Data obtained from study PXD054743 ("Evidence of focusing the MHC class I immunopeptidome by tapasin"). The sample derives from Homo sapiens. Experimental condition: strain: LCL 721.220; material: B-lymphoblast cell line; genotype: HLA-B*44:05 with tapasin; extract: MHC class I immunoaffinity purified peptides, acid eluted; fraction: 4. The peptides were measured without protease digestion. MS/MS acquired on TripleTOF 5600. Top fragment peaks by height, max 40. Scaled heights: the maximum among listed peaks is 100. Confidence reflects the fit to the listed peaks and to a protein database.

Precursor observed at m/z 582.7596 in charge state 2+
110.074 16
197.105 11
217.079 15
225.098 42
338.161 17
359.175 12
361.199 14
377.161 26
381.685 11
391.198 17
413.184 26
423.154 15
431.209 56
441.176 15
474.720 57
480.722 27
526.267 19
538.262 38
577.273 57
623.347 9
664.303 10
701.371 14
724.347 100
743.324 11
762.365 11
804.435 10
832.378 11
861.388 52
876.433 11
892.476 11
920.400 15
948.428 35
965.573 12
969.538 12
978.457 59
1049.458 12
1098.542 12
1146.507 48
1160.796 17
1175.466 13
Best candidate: SESHFSERW [firm, 99%]
Modified residues: none; Precursor mass error: +4.3 ppm; Intensity explained: 50%; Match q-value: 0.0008; From protein: E3 ubiquitin-protein ligase listerin (LTN1, O94822); Location: 763-771; Species: Homo sapiens; Measured neutral mass: 1163.505 Da; Stretches of unproven order: S1-E2, S6-E7, R8-W9
Annotated peaks:
361.199: y2
577.273: y4
724.347: y5
861.388: y6
431.209: y6++
948.428: y7
474.720: y7++
217.079: b2
441.176: b4
423.154: b4-H2O
197.105: int(SH-CO)
225.098: int(SH)
110.074: imm H